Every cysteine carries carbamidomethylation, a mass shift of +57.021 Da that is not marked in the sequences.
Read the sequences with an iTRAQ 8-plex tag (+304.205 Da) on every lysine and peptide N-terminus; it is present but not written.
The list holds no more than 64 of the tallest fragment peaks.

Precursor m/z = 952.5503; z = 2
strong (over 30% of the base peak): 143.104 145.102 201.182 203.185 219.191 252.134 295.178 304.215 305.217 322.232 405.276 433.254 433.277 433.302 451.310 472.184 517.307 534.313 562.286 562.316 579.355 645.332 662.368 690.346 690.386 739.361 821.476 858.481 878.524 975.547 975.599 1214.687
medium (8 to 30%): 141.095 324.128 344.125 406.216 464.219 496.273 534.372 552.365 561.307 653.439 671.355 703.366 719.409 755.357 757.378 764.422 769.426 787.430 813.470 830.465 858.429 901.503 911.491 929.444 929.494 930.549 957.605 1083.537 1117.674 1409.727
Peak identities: {"y1 +K": 451.310, "y2 +T": 552.365, "y6": 878.524, "y10": 1214.687, "b1 +Q": 433.277, "b2 +E": 562.316, "b3 +Q": 690.386, "b4 +P": 787.430, "b6 +AA": 929.494, "b4-H2O": 769.426, "b6-H2O": 911.491, "a1": 405.276, "a2": 534.313, "a3": 662.368, "a6": 901.503, "int. PGP": 252.134}
Best hit: QEQPAAPGPATTK
ID confidence: almost certain, 99%
Competing matches: none
Modifications: only the fixed ones
Organism: Rattus norvegicus
Neutral mass: 1903.086 Da
Order taken from the database: G8-T11

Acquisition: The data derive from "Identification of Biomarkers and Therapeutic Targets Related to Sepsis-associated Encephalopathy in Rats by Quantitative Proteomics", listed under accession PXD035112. The sample was prepared from Rattus norvegicus. Sample conditions: strain: Sprague-Dawley; material: whole brain tissue; time: 24 h after surgery; mixed groups: cecal ligation and puncture sepsis and sham surgery. Peptides were generated by digestion with trypsin. The measurements were made on TripleTOF 5600.